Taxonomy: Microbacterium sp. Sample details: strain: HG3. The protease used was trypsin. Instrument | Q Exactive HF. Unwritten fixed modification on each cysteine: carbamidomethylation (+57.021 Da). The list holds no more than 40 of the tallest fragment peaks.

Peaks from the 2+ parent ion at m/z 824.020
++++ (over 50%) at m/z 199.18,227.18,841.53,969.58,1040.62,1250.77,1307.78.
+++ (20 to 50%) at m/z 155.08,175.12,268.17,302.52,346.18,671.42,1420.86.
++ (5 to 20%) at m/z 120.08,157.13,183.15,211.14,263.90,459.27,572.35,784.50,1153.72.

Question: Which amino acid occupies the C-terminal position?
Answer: Arginine (R).

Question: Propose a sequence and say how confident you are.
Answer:
#1 IILGPLAQGLVLLGNR, 99%

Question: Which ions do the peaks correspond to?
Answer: 175.12 = y1 +R, 346.18 = y3 +GN, 459.27 = y4 +L, 572.35 = y5 +L, 671.42 = y6 +V, 784.50 = y7 +L, 841.53 = y8 +G, 969.58 = y9 +Q, 1040.62 = y10 +A, 1250.77 = y12 +PL, 1307.78 = y13 +G, 1420.86 = y14 +L, 227.18 = b2 +II, 199.18 = a2, 155.08 = int GP, 183.15 = int PL-28, 211.14 = int PL, 268.17 = int LGP

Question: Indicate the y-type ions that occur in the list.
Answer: y1, y3, y4, y5, y6, y7, y8, y9, y10, y12, y13 and y14.

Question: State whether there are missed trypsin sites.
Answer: No.

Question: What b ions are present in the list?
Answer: b2.